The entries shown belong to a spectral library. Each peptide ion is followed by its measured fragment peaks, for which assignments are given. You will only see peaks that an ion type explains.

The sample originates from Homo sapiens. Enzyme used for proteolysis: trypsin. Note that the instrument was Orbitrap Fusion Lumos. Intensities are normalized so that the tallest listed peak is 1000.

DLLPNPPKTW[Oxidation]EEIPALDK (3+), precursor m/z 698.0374
- 129.102 45 y1-H2O
- 147.113 41 y1
- 159.092 29 imm W
- 169.097 27 internal PA
- 184.108 47 internal PN-CO
- 201.123 381 a2
- 212.103 279 internal PN
- 226.155 29 internal PK
- 229.118 369 b2
- 262.140 59 y2
- 272.160 33 y5 2+
- 323.208 57 internal PPK
- 342.203 55 b3
- 375.224 39 y3
- 397.209 42 internal PALD
- 543.313 307 y5
- 549.777 56 y9-H2O 2+
- 584.305 162 y15 3+
- 656.395 31 y6
- 721.880 46 y12 2+
- 761.396 104 y13-H2O 2+
- 770.407 1000 y13 2+
- 785.442 47 y7
- 818.916 29 y14-NH3 2+
- 827.428 124 y14 2+
- 866.951 39 y15-H2O 2+
- 867.441 67 y15-NH3 2+
- 875.954 394 y15 2+
- 914.483 52 y8
- 923.487 24 y16-H2O 2+
- 932.493 57 y16 2+
- 976.547 22 b9
- 1098.542 48 y9-H2O
- 1116.555 28 y9
- 1217.603 27 y10
- 1218.604 35 y10 isotope
- 1442.755 44 y12
- 1443.753 60 y12 isotope
- 1539.802 43 y13
- 1540.810 47 y13 isotope
How sure: fairly high

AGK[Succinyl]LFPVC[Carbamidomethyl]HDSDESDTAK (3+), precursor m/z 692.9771
- 120.081 21 imm F
- 129.066 35 b2
- 129.102 64 y1-H2O
- 130.086 24 y1-NH3
- 147.113 59 y1
- 169.133 45 internal PV-CO
- 197.128 36 internal PV
- 201.123 25 y2-NH3
- 218.149 48 y2
- 233.164 42 internal LF-CO
- 245.128 20 internal FP
- 261.159 34 internal LF
- 286.140 82 internal GK[Succinyl]
- 314.207 64 internal K[Succinyl]L-CO
- 319.198 75 y3
- 339.165 91 b3-H2O
- 342.202 21 internal K[Succinyl]L
- 357.177 626 b3
- 442.265 36 a4
- 452.251 21 b4-H2O
- 470.261 85 b4
- 494.216 21 internal PVC[Carbamidomethyl]H
- 521.258 46 y5
- 552.727 26 y10 2+
- 609.248 37 internal PVC[Carbamidomethyl]HD
- 617.325 24 b5
- 623.737 29 y11-H2O 2+
- 632.742 189 y11 2+
- 650.295 152 y6
- 682.277 34 y12 2+
- 682.776 37 y12 2+ isotope
- 721.797 54 y13-H2O 2+
- 730.802 1000 y13 2+
- 765.324 28 y7
- 804.336 787 y14 2+
- 852.361 123 y8
- 860.878 293 y15 2+
- 967.386 154 y9
- 1003.441 35 y17 2+
- 1104.444 180 y10
- 1264.476 145 y11
- 1363.546 31 y12
- 1460.596 80 y13
How sure: fairly high